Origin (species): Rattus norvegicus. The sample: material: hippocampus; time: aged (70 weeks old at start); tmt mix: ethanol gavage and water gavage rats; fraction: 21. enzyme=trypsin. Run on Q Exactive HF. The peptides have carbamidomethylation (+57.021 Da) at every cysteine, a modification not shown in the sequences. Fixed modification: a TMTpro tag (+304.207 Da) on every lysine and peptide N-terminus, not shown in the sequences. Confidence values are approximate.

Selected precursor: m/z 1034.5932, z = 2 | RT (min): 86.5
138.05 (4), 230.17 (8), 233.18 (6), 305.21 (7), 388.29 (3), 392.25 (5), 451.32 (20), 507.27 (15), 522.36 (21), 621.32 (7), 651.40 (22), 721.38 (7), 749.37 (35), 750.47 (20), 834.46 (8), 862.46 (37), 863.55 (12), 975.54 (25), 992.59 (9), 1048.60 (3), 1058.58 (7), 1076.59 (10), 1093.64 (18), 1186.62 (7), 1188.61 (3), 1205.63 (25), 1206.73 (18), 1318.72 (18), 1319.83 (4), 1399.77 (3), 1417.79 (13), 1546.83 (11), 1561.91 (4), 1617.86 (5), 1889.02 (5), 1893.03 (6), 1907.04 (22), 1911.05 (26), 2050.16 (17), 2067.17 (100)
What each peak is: 451.32 (y1), 522.36 (y2), 651.40 (y3), 750.47 (y4), 863.55 (y5), 992.59 (y6), 1093.64 (y7), 1206.73 (y8), 1561.91 (y11), 392.25 (b1), 507.27 (b2), 621.32 (b3), 749.37 (b4), 862.46 (b5), 975.54 (b6), 1076.59 (b7), 1205.63 (b8), 1318.72 (b9), 1417.79 (b10), 1546.83 (b11), 1617.86 (b12), 1058.58 (b7-H2O), 1188.61 (b8-NH3), 1399.77 (b10-H2O), 721.38 (a4), 834.46 (a5), 1048.60 (a7), 305.21 (cleaved tag)
Proposed peptide: SDNQILTEIVEAK
Posterior probability: 0.99
Next best: -
Molecular formula: C78[13C]14H156N18[15N]4O30
Monoisotopic mass: 2067.1709 Da
Intensity explained: 65%
Bond coverage: 12 of 12
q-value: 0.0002
Measured neutral mass: 2067.172 Da